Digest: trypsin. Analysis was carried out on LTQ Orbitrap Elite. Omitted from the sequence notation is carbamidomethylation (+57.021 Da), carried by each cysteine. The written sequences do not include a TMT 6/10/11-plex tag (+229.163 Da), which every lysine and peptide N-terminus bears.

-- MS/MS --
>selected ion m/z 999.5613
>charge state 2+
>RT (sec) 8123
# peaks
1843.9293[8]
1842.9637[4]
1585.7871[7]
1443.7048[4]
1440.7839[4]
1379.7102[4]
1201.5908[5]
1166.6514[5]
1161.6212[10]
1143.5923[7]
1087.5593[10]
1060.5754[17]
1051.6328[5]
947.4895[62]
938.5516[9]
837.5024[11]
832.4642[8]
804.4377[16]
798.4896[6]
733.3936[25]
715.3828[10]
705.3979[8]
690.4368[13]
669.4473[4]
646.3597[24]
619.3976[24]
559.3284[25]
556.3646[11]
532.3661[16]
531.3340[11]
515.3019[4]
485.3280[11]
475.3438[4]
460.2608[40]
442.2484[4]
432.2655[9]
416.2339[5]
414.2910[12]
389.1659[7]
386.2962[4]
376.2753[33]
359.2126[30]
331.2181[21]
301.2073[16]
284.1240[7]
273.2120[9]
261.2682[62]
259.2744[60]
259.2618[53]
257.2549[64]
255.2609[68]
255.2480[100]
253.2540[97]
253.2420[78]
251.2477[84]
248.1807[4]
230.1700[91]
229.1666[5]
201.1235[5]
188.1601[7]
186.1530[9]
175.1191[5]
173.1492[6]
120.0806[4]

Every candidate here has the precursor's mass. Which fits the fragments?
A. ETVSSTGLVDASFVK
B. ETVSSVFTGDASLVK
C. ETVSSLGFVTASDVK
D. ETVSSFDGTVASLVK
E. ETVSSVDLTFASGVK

E, ETVSSVDLTFASGVK. Ion matches (b and y): 7 for A, 9 for B, 7 for C, 7 for D and 18 for E.

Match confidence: 99%
Peak annotations:
120.08 immonium F
230.17 tag ion
331.22 a1
359.21 b1
376.28 y1
389.17 internal SSVD
432.27 a2
442.25 b2-H2O
460.26 b2
475.34 y2
531.33 a3
532.37 y3
559.33 b3
619.40 y4
646.36 b4
690.44 y5
705.40 a5
715.38 b5-H2O
733.39 b5
832.46 b6
837.50 y6
938.55 y7
947.49 b7
1051.63 y8
1060.58 b8
1161.62 b9
1166.65 y9